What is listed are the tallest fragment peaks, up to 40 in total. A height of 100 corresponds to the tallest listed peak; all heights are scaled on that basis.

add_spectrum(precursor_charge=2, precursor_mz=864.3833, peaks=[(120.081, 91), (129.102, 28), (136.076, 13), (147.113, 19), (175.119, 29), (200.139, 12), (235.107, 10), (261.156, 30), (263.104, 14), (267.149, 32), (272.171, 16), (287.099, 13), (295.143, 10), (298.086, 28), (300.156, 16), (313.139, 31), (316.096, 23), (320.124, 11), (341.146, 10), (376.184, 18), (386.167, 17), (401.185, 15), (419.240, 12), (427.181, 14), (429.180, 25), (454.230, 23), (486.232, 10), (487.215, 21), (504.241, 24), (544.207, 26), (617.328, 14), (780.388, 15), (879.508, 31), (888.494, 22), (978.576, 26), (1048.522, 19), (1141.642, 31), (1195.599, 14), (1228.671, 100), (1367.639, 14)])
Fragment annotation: 120.081 (Imm-F) | 129.102 (y_1-H2O) | 136.076 (Imm-Y) | 147.113 (y_1) | 261.156 (y_2) | 298.086 (b_3-H2O) | 300.156 (ALD internal) | 316.096 (b_3) | 376.184 (y_3) | 401.185 (a_4) | 429.180 (b_4) | 486.232 (y_4-H2O) | 487.215 (y_4-NH3) | 504.241 (y_4) | 544.207 (b_5) | 617.328 (y_5) | 780.388 (y_6)
Leading candidate: C(+39.99)TALDFEQYIQDNK [moderate]

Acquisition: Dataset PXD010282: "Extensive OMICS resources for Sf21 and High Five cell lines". The study covers Spodoptera frugiperda and Trichoplusia ni. Conditions of this sample: strain: Sf21; material: cells; extract: tryptic peptides, high pH reversed-phase prefractionated; method: MaxQuant Andromeda peak list, HCD FTMS. The proteins underwent trypsin digestion. Multiply charged fragments may be listed at their singly charged m/z, since the data were charge-deconvoluted.